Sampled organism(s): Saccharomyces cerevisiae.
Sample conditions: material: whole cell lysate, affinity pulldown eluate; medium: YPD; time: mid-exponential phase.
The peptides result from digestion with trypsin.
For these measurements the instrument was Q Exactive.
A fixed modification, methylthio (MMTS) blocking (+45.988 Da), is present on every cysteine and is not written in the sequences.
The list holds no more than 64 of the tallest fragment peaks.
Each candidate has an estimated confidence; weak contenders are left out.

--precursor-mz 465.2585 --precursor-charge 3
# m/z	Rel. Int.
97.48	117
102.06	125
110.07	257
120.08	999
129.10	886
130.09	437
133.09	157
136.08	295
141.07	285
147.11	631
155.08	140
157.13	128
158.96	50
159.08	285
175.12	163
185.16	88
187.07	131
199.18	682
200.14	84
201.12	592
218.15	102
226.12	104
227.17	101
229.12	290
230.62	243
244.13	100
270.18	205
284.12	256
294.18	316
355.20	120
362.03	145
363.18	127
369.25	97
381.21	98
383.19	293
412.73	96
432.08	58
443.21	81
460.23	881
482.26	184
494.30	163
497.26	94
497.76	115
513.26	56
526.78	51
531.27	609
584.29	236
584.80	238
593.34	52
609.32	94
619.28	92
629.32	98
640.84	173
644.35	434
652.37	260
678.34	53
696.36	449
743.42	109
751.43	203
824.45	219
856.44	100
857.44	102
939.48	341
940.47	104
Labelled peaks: imm. F (120.08); y1-H2O (129.10); a2 (199.18); y1 (147.11); y6 (696.36); y1-NH3 (130.09); y8 (939.48); y2 (294.18); y10++ (584.29); y7 (824.45); y11++ (640.84); y4 (494.30); b2 (227.17); y7++ (412.73); y5 (609.32); y6-H2O (678.34); y9++ (526.78)
Best match: ILDLDKSDSLFK
Est. probability: 0.99
Modifications: none
Molecular formula: C63H104N14O21
Cleavages seen: 10 of 11
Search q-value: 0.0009
Protein match: E3 ubiquitin-protein ligase TOM1 (TOM1, Q03280)
Cleavage: one end was not made by the enzyme